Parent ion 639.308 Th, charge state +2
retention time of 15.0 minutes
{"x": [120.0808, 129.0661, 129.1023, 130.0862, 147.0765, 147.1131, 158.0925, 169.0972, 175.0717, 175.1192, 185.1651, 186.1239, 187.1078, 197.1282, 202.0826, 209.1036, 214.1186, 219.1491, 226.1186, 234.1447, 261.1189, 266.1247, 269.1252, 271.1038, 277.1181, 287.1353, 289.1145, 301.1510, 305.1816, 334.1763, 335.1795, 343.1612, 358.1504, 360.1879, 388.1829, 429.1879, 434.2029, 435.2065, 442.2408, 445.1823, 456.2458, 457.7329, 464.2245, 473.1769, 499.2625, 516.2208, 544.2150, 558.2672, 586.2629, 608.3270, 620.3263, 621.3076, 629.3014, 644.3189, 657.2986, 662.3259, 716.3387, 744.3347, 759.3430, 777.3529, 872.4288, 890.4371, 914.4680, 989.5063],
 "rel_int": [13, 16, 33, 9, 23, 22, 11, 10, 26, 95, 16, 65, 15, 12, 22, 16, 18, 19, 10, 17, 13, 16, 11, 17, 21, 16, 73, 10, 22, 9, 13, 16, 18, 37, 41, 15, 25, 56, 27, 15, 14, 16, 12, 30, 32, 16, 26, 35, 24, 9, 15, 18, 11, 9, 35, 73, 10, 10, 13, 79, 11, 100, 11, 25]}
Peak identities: 147.1131 y1 +K, 234.1447 y2 +S, 305.1816 y3 +A, 442.2408 y4 +H, 499.2625 y5 +G, 662.3259 y6 +Y, 777.3529 y7 +D, 890.4371 y8 +I, 989.5063 y9 +V, 175.0717 b2 +SS, 289.1145 b3 +N, 388.1829 b4 +V, 129.1023 y1-H2O, 130.0862 y1-NH3, 644.3189 y6-H2O, 759.3430 y7-H2O, 872.4288 y8-H2O, 271.1038 b3-H2O, 147.0765 a2, 261.1189 a3, 360.1879 a4, 186.1239 NV-CO internal, 202.0826 SN internal, 209.1036 HA internal, 214.1186 NV internal, 266.1247 GHA internal, 301.1510 SNV internal, 358.1504 YGH internal, 429.1879 YGHA internal, 473.1769 DYGH internal
Assignment: SSNVIDYGHASK
ID confidence: 99%
Formula: C54H84N16O20
Explained intensity: 58%
Source protein: Zinc finger protein 638 (ZNF638, Q14966)
Residues: 205-216
Protein's organism: Homo sapiens
Neutral mass: 1276.601 Da

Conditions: The sample was prepared from Homo sapiens. Sample conditions: clinical group: histologically normal; time: adult; material: monocytes; extract: basic reversed-phase peptide fractionation; method: basic reversed-phase fractionation, LTQ Orbitrap Elite; fraction: 25. Fragmentation: HCD.